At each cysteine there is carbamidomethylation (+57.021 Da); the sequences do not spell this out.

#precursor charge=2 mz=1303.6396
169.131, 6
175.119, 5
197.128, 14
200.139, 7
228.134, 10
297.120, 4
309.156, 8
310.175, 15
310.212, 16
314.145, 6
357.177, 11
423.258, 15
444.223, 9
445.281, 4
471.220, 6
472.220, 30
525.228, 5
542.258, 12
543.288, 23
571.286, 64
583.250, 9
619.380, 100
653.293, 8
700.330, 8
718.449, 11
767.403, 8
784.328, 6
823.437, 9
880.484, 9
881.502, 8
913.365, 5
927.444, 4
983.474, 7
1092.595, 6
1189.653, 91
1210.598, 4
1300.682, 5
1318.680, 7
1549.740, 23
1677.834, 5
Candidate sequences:
1. NLENAQMEMNIEPPNYVPVIYK | 99%
Modified residues: none
Theoretical neutral mass: 2605.2556 Da
Share of listed intensity explained: 77%
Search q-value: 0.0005
Observed mass: 2605.265 Da
Stretches of unproven order: N1-L2, Q6-I11, P14-N15, P18-V19, Y21-K22
Labelled peaks: 197.128 -> internal-VP | 200.139 -> a2 | 228.134 -> b2 | 309.156 -> internal-PPN | 310.175 -> y2 | 310.212 -> internal-PVI | 314.145 -> internal-NAQ | 357.177 -> b3 | 423.258 -> y3 | 471.220 -> b4 | 472.220 -> internal-PPNY | 525.228 -> b5-NH3 | 542.258 -> b5 | 571.286 -> internal-PPNYV | 619.380 -> y5 | 653.293 -> b6-NH3 | 718.449 -> y6 | 784.328 -> b7-NH3 | 881.502 -> y7 | 913.365 -> b8-NH3 | 1092.595 -> y9 | 1189.653 -> y10 | 1300.682 -> y11-H2O | 1318.680 -> y11

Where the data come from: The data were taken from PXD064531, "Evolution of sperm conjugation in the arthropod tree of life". Cleavage enzyme: trypsin. These spectra were measured on Orbitrap Fusion Lumos.